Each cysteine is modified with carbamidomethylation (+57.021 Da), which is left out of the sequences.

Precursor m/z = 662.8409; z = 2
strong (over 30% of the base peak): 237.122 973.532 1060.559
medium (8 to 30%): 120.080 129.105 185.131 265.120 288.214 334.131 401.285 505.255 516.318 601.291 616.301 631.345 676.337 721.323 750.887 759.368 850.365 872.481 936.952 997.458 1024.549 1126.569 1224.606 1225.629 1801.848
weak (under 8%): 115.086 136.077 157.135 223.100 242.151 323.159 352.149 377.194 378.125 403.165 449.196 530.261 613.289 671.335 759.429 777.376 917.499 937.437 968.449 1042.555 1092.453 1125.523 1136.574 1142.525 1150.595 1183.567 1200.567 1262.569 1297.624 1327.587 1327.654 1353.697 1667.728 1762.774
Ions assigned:
401.285  y3
516.318  y4
631.345  y5
872.481  y7
973.532  y8
1060.559  y9
265.120  b2
352.149  b3
1042.555  y9-18
676.337  b6-18
237.122  a2
242.151  internal LQ
136.077  imm(Y)
Possible identities:
  TYSTLQDDLIR, 99%
Modified residues: none
Calculated monoisotopic mass: 1323.6670 Da
Intensity explained: 44%
Precursor neutral mass: 1323.667 Da
Residues whose order the peaks leave open: T1-Y2, L5-Q6, L9-R11

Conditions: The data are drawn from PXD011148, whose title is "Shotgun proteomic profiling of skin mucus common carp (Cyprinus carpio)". Biological source: Cyprinus carpio. Proteins were cut into peptides with trypsin. These spectra were measured on TripleTOF 5600.